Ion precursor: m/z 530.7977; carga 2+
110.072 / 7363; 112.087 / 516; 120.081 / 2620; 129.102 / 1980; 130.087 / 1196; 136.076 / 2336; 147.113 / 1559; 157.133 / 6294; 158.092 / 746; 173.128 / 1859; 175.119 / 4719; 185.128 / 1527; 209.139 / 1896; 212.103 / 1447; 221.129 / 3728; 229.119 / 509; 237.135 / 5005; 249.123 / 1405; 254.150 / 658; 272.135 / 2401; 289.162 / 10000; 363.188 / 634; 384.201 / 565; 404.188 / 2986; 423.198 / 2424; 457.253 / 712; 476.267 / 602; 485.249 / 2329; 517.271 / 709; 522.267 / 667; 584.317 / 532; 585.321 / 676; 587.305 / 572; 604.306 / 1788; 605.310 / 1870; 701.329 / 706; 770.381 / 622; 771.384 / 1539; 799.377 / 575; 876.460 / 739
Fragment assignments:
| m/z | ion |
|---|---|
| 157.13 | a2 |
| 129.10 | y1-H2O |
| 605.31 | y5 |
| 147.11 | y1 |
| 185.13 | b2 |
| 130.09 | y1-NH3 |
| 876.46 | y8 |
| 585.32 | b6 |
| 363.19 | y3 |
| 476.27 | y4 |
| 587.31 | y5-H2O |
Best candidate: AIATVELTDK
Confidence: very strong, 99%
Formula: C46H81N11O17
Share of listed intensity explained: 22%
Cleavages seen: 5 of 9
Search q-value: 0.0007
Organism: Phaeodactylum tricornutum
Order not fixed by the main ion series: A1-I2, A3-V5, T8-D9

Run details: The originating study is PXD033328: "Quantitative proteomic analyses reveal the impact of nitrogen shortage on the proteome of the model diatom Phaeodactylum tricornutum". The sample analysed here came from Phaeodactylum tricornutum. Experimental condition: strain: Pt1 CCMP2561; material: cells; time: 7 days. Protein digestion was performed with trypsin. Spectra were acquired by HCD fragmentation; the instrument was Q Exactive HF.